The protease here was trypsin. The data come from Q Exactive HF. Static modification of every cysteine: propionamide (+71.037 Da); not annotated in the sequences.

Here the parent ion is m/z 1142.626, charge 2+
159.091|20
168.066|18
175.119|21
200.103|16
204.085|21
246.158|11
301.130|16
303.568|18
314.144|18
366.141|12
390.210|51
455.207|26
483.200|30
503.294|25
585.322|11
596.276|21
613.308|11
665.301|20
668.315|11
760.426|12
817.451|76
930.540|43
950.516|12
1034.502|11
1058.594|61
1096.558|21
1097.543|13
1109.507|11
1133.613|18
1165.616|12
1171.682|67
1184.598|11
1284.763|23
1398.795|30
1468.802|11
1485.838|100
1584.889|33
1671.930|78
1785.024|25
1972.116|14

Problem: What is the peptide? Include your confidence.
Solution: QANWLSVSNIIQLGGTVIGSAR
Conf.: 99%

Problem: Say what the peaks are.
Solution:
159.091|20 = W immonium
168.066|18 = ?
175.119|21 = y1
200.103|16 = b2
204.085|21 = ?
246.158|11 = y2
301.130|16 = int. NW
303.568|18 = ?
314.144|18 = b3
366.141|12 = ?
390.210|51 = y4
455.207|26 = ?
483.200|30 = b4-NH3
503.294|25 = y5
585.322|11 = ?
596.276|21 = b5-NH3
613.308|11 = b5
665.301|20 = ?
668.315|11 = ?
760.426|12 = y8
817.451|76 = y9
930.540|43 = y10
950.516|12 = ?
1034.502|11 = ?
1058.594|61 = y11
1096.558|21 = ?
1097.543|13 = ?
1109.507|11 = ?
1133.613|18 = precursor-H2O²⁺
1165.616|12 = ?
1171.682|67 = y12
1184.598|11 = ?
1284.763|23 = y13
1398.795|30 = y14
1468.802|11 = y15-NH3
1485.838|100 = y15
1584.889|33 = ?
1671.930|78 = y17
1785.024|25 = y18
1972.116|14 = ?

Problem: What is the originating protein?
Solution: ATP-dependent 6-phosphofructokinase, liver type (PFKL, A1A4J1), residues 67 to 88.